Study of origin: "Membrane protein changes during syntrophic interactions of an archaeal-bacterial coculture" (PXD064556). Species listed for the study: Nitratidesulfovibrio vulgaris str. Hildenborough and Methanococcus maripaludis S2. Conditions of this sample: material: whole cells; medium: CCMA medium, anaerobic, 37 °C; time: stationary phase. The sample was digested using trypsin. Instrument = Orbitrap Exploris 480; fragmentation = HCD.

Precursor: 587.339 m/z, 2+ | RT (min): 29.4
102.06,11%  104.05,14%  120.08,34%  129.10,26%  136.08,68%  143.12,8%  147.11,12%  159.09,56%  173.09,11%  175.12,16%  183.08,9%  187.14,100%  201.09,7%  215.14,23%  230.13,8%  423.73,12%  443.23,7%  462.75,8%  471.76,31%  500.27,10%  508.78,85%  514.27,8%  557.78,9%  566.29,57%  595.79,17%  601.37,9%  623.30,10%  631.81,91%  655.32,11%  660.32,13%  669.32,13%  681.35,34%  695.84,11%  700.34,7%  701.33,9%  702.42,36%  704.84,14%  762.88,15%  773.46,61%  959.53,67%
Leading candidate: TLWATNNIIK
P(correct): 99%
Mods: none
Formula: C54H88N14O15
Calculated mass: 1172.6554 Da
Intensity explained: 41%
Bond coverage: 5 of 9
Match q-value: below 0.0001
Protein: HEAT repeat protein (MMP1033, Q6LYF8)
Residues whose order the peaks leave open: T1-L2, N6-I9
Matched peaks: 187.14 (a2), 959.53 (y8), 773.46 (y7), 159.09 (immonium W), 702.42 (y6), 471.76 (y8-NH3++), 129.10 (y1-H2O), 215.14 (b2), 147.11 (y1), 601.37 (y5), 443.23 (int. TNNI)